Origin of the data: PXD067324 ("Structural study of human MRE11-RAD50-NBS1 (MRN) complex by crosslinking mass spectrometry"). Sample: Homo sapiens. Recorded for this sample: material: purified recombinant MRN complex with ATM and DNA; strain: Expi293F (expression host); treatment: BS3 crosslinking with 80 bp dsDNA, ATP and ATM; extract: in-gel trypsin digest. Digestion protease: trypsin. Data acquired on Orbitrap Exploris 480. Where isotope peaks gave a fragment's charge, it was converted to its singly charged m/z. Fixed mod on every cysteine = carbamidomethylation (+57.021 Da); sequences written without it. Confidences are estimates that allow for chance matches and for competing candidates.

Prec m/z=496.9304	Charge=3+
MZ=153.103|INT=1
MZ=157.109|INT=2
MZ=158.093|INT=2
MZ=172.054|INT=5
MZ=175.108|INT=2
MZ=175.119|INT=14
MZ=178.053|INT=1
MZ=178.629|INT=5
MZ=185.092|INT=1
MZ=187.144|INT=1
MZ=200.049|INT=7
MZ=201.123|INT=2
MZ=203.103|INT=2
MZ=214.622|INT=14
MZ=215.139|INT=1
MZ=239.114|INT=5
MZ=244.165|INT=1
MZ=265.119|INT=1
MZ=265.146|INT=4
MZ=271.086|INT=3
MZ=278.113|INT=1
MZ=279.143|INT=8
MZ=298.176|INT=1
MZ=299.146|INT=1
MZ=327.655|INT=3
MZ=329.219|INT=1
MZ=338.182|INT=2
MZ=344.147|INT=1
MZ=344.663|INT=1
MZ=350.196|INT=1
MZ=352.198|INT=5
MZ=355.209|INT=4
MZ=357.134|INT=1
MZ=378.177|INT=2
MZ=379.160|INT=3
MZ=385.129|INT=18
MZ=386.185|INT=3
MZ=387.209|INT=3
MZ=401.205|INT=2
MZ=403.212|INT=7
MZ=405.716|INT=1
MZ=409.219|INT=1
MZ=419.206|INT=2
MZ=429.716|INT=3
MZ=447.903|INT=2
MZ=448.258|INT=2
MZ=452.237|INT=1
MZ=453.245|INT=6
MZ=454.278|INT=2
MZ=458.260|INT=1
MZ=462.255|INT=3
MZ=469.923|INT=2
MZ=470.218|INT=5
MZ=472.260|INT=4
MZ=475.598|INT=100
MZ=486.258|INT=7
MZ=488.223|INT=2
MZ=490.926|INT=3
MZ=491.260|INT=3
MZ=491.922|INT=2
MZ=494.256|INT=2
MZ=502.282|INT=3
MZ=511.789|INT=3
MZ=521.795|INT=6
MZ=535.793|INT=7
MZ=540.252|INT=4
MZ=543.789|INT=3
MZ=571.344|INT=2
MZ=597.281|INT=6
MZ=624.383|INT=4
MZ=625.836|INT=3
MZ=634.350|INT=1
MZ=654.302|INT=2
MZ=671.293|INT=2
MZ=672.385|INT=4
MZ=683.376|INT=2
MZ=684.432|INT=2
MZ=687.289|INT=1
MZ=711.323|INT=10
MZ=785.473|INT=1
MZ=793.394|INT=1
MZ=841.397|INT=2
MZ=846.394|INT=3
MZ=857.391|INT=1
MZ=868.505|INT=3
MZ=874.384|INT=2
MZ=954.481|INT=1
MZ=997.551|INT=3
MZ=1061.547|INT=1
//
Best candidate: RRDEM[+15.9949]LGLVPMR
How sure: possible
Could also be: RRDEMLGLVPM[+15.9949]R - possible
Localization is not certain.
Source protein: DNA repair protein RAD50 (RAD50, Q92878)
Protein positions: 725-736
Species: Homo sapiens
Ions assigned (first sequence): 175.119: y1+, 403.212: y3+, 502.282: y4+, 672.385: y6+, 785.473: y7+, 1061.547: y9+, 157.109: b2++, 214.622: b3++, 279.143: b4++, 494.256: b8++, 543.789: b9++, 158.093: y1-NH3+, 386.185: y3-NH3+, 868.505: y8-CH4SO+, 997.551: y9-CH4SO+, 540.252: b4-NH3+, 687.289: b5-NH3+, 344.147: b5-NH3++, 857.391: b7-NH3+, 475.598: prec-CH4SO+++, 490.926: prec-H2O+++, 491.260: prec-NH3+++